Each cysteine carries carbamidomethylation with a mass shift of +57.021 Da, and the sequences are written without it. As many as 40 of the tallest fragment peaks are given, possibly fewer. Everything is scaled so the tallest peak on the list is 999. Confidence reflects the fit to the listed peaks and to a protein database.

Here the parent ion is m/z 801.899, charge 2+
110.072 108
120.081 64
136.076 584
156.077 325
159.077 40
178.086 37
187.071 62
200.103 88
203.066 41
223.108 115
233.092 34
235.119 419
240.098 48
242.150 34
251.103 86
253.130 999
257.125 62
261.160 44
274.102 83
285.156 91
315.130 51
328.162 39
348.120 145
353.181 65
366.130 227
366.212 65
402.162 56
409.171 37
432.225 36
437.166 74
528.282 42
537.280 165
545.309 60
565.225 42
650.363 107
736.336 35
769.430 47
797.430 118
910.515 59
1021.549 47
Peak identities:
156.077	y1
253.130	y2
366.212	y3
537.280	y5
650.363	y6
797.430	y7
910.515	y8
251.103	b2
366.130	b3
437.166	b4
565.225	b5
235.119	y2-18
1021.549	y9-17
233.092	b2-18
348.120	b3-18
223.108	a2
409.171	a4
159.077	DA-28 internal
187.071	DA internal
200.103	AQ internal
203.066	SD internal
242.150	QL internal
257.125	QQ internal
261.160	LF internal
274.102	SDA internal
285.156	LGN internal
315.130	DAQ internal
328.162	AQQ internal
402.162	SDAQ internal
432.225	FLGN internal
110.072	immonium H
120.081	immonium F
136.076	immonium Y
Suggested sequence: YSDAQQLFLGNLPH
ID confidence: 99%
PTMs: none
Bond coverage: 11 of 13
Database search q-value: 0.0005
Measured neutral mass: 1601.783 Da
Specificity: one end was not made by the enzyme

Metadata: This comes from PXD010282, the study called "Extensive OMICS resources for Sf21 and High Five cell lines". Species in the dataset: Spodoptera frugiperda and Trichoplusia ni. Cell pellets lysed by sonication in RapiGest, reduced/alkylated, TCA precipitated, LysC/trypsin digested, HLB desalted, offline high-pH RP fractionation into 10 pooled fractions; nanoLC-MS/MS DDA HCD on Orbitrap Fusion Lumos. Sample details: strain: Sf21; material: cells; extract: tryptic peptides, high pH reversed-phase prefractionated; method: MaxQuant Andromeda peak list, HCD FTMS. Protease: trypsin. Fragment m/z values are singly charged equivalents where a charge could be assigned, and as recorded otherwise.